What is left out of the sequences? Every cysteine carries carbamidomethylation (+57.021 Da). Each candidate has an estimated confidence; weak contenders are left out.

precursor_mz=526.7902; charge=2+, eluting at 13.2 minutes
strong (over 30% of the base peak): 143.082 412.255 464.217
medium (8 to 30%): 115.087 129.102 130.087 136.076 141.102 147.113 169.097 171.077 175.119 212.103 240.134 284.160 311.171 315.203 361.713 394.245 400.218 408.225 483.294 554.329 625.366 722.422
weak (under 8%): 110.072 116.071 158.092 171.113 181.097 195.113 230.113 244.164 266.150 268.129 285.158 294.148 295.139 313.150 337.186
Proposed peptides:
- AASTPAAAPPAK (99%)
Modified residues: none
Elemental formula: C46H77N13O15
Calculated mass: 1051.5662 Da
Error: -0.3 ppm
Matched intensity: 72%
Backbone bonds with an ion: 9 of 11
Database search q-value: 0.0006
Protein: Large ribosomal subunit protein eL22 (RpL22, P50887)
Species: Drosophila melanogaster
Observed mass: 1051.566 Da
Order taken from the database: P10-A11
Peak annotations: 147.113: y1 +K | 315.203: y3 +PA | 412.255: y4 +P | 483.294: y5 +A | 554.329: y6 +A | 625.366: y7 +A | 722.422: y8 +P | 361.713: y8++ | 143.082: b2 +AA | 230.113: b3 +S | 129.102: y1-H2O | 130.087: y1-NH3 | 394.245: y4-H2O | 212.103: b3-H2O | 313.150: b4-H2O | 115.087: a2 | 141.102: int(PA-CO) | 169.097: int(PA) | 195.113: int(PP) | 240.134: int(PAA) | 266.150: int(APP) | 311.171: int(PAAA) | 337.186: int(AAPP) | 408.225: int(PAAAP)

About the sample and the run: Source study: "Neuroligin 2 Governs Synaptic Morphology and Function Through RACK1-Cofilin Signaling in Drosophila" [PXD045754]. The sample material stems from Drosophila melanogaster. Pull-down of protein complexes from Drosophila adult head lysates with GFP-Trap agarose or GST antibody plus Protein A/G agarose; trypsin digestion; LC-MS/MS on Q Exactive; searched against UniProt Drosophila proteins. Sample conditions: extract: affinity pull-down. Digestion: trypsin. Run on Q Exactive, fragmented with HCD.